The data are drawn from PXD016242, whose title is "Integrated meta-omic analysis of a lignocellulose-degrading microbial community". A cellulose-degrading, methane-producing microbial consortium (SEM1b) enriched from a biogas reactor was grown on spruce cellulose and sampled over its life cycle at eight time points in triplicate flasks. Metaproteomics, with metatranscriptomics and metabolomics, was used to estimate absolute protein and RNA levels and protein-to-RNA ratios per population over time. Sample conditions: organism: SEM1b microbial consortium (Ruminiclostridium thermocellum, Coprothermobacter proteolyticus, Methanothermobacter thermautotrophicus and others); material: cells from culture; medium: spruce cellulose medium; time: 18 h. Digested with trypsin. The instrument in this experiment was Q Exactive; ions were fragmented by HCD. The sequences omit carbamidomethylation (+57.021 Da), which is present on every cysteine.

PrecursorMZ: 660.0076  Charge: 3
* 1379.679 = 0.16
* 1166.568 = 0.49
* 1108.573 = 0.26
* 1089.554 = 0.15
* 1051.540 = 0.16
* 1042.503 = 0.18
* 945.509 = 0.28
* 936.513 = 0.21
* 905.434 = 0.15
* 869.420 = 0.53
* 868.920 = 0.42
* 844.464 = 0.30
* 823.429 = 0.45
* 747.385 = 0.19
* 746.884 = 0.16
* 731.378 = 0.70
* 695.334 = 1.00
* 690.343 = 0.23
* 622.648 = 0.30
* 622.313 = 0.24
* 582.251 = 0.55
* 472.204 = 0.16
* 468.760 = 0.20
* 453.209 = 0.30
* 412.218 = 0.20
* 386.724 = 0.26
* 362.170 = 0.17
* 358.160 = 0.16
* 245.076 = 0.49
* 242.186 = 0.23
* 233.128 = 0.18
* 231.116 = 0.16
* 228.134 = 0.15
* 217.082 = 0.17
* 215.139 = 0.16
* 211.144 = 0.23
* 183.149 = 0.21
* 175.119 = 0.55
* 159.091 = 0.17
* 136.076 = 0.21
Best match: IKDELNVDDIKIEYDR (very high, 99%)
Chemical formula: C86H140N22O31
Share of listed intensity explained: 71%
Cleavages seen: 12 of 15
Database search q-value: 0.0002
Organism: Acetivibrio thermocellus
Observed mass: 1977.001 Da
Order not shown by the fragments: D3-E4, N6-V7, Y14-D15
Labelled peaks:
m/z 175.119: y1
m/z 453.209: y3
m/z 582.251: y4
m/z 695.334: y5
m/z 823.429: y6
m/z 412.218: y6^2
m/z 936.513: y7
m/z 468.760: y7^2
m/z 1051.540: y8
m/z 1166.568: y9
m/z 1379.679: y11
m/z 690.343: y11^2
m/z 746.884: y12^2
m/z 868.920: y14^2
m/z 622.313: y15^3
m/z 242.186: b2
m/z 1042.503: b9
m/z 217.082: int(DE-28)
m/z 228.134: int(LN)
m/z 245.076: int(DE)
m/z 358.160: int(DEL)
m/z 472.204: int(DELN)
m/z 136.076: imm Y
m/z 622.648: y15^3 13C
m/z 747.385: y12^2 13C
m/z 869.420: y14^2 13C
Probably co-isolated: LPYTIGGGIGQSR/2 at m/z 659.86, with b2 211.144, y8 731.378, y9 844.464, y10 945.509, y11 1108.573